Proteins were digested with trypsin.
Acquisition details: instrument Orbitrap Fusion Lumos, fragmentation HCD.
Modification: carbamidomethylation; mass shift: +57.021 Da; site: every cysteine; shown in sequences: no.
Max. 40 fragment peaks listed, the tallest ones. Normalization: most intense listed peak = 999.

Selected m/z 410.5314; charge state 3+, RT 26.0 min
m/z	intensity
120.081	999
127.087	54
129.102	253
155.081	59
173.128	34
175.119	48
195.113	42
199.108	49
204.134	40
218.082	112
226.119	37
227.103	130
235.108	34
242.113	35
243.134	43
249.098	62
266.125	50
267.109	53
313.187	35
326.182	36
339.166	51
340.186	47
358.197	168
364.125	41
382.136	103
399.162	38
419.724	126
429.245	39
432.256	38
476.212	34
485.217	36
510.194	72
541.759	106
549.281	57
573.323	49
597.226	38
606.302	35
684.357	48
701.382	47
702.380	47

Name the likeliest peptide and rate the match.
FDEHQSKPEI
Confidence: secure

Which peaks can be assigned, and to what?
120.08 is F immonium, 199.11 is internal PE-CO, 227.10 is internal PE, 235.11 is a2, 243.13 is y2-H2O, 249.10 is internal EH-H2O, 266.13 is internal HQ, 267.11 is internal EH, 313.19 is internal SKP, 340.19 is y3-H2O, 358.20 is y3, 364.13 is internal DEH-H2O, 382.14 is internal DEH, 419.72 is y7++, 510.19 is internal DEHQ, 541.76 is y9++, 573.32 is y5, 684.36 is y6-NH3, 701.38 is y6

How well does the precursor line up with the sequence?
Calc. m/z 410.5314, error 0.0 ppm.

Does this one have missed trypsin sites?
Missed sites: 0.

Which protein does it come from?
Collagen alpha-3(VI) chain (COL6A3, P12111), residues 890 to 899.

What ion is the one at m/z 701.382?
You are looking at y6 at m/z 701.382, which corresponds to the last 6 residues (QSKPEI), charge 1+.